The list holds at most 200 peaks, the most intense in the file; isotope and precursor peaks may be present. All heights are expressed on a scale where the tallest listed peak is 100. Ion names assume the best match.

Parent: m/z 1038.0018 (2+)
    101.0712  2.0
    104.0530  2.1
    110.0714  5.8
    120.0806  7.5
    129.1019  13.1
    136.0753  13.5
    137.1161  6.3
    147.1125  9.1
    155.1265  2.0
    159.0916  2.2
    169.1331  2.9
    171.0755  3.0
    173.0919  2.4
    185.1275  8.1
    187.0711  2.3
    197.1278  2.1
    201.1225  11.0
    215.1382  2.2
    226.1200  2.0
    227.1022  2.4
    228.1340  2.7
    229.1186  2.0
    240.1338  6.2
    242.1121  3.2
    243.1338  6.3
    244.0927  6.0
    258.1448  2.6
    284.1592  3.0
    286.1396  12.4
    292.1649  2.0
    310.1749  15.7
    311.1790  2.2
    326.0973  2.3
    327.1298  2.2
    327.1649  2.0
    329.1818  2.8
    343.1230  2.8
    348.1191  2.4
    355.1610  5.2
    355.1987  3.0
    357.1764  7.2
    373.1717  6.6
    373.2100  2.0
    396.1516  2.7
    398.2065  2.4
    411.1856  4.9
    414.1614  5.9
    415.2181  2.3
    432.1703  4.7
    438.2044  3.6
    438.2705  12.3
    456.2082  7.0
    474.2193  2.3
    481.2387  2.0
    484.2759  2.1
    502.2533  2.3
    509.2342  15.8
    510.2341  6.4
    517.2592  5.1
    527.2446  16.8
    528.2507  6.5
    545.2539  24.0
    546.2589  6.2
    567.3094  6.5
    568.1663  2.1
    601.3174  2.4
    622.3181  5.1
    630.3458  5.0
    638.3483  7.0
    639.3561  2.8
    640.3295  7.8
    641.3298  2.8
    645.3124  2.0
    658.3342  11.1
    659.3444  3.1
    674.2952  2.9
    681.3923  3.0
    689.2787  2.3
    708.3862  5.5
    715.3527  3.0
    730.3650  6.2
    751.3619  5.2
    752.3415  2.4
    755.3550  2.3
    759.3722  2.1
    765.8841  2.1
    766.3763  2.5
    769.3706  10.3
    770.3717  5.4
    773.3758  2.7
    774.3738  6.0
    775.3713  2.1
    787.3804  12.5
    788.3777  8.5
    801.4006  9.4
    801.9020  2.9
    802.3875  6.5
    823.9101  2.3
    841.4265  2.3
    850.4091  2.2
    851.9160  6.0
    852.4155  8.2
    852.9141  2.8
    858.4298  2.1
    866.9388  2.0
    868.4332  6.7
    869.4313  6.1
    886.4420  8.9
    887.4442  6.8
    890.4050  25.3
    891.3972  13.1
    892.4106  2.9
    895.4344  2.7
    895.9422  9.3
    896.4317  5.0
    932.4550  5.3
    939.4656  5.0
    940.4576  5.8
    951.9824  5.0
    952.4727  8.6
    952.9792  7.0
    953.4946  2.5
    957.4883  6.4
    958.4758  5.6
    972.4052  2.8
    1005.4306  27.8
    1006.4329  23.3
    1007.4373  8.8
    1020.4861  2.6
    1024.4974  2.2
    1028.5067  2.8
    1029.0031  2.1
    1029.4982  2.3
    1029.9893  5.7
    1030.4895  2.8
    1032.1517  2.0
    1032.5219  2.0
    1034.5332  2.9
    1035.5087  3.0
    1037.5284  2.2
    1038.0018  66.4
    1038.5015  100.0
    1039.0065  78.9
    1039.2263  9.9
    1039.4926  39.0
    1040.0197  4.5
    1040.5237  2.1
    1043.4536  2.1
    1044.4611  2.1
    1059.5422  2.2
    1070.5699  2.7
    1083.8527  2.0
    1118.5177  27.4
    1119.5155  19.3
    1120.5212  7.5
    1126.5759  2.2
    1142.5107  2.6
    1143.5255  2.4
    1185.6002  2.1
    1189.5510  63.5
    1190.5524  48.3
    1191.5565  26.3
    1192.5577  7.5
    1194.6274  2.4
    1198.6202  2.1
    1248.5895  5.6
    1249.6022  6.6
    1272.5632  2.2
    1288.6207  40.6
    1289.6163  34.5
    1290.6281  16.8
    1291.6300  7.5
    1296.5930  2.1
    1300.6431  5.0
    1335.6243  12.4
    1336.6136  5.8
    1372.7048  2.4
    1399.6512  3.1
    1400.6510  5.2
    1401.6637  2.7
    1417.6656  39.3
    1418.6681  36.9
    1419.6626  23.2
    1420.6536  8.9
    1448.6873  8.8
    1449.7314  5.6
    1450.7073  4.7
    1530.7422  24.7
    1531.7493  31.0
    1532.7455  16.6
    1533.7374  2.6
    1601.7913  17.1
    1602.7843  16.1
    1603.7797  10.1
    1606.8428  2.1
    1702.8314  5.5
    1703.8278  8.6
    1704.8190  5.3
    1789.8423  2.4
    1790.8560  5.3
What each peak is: precursor++ 13C 1038.5015, precursor++ 13C2 1039.0065, precursor++ 1038.0018, y9+ 1189.5510, y9+ 13C 1190.5524, y10+ 1288.6207, y11+ 1417.6656, y11+ 13C 1418.6681, y10+ 13C 1289.6163, y12+ 13C 1531.7493, y7+ 1005.4306, y8+ 1118.5177, y9+ 13C2 1191.5565, y6+ 890.4050, y12+ 1530.7422, b6+ 545.2539, y7+ 13C 1006.4329, y11+ 13C2 1419.6626, y8+ 13C 1119.5155, y13+ 1601.7913, y10+ 13C2 1290.6281, b6-H2O+ 527.2446, y12+ 13C2 1532.7455, y13+ 13C 1602.7843, y2+ 310.1749, imm. Y 136.0753, y1-H2O+ 129.1019, b8+ 787.3804, b3+ 286.1396, y3+ 438.2705, b7+ 658.3342, int(LS) 201.1225, b8-H2O+ 769.3706, y13+ 13C2 1603.7797, y13++ 801.4006, y1+ 147.1125, b9+ 886.4420, y7+ 13C2 1007.4373, y14+ 13C 1703.8278, b8+ 13C 788.3777, y14++ 13C 852.4155, int(AL) 185.1275, b7-H2O+ 640.3295, y9+ 13C3 1192.5577, y10+ 13C3 1291.6300, y8+ 13C2 1120.5212, b5-H2O+ 456.2082, b9+ 13C 887.4442, b9-H2O+ 868.4332, b4+ 373.1717, y4+ 567.3094, b6-H2O+ 13C 528.2507, b10+ 957.4883, int(LE) 243.1338, b6+ 13C 546.2589, y5+ 730.3650, b9-H2O+ 13C 869.4313, y14++ 851.9160, y14+ 1702.8314, b8-H2O+ 13C 770.3717, y14+ 13C2 1704.8190, y11-NH3+ 1400.6510, b4-H2O+ 355.1610, a6+ 517.2592, a7+ 630.3458, b10-H2O+ 939.4656, y16++ 951.9824, y11-H2O+ 1399.6512, y13++ 13C 801.9020, b7-H2O+ 13C 641.3298, y14++ 13C2 852.9141, y15++ 895.4344, b11+ 1070.5699, y11-NH3+ 13C 1401.6637, y12+ 13C3 1533.7374, a3+ 258.1448, y15+ 1789.8423, int(TA) 173.0919, b5+ 474.2193, int(TALE) 415.2181, int(LE-CO) 215.1382, y2+ 13C 311.1790, int(DC(cam)YE) 568.1663, y12++ 765.8841, b12+ 1185.6002, int(LSTA) 373.2100, y2-H2O+ 292.1649, int(DL) 229.1186
Possible sequences: {"GDLSTALEVAIDC(cam)YEKYK": 0.99}
Modified residues: carbamidomethylation on C13; Monoisotopic mass: 2073.9929 Da; Precursor error: -1.8 ppm; Matched intensity: 72%; From protein: Leucine-rich PPR motif-containing protein, mitochondrial (LRPPRC, P42704); Protein positions: 836-853; Measured neutral mass: 2073.989 Da

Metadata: The biological material was derived from Homo sapiens. Sample details: extract: whole proteome; method: triplex SILAC (light/medium/heavy), basic reversed-phase fractionation, Q Exactive; silac mix: light lenalidomide 1 uM, medium lenalidomide 10 uM, heavy DMSO; fraction: 14. Protease: trypsin. Peptide fragmentation: HCD.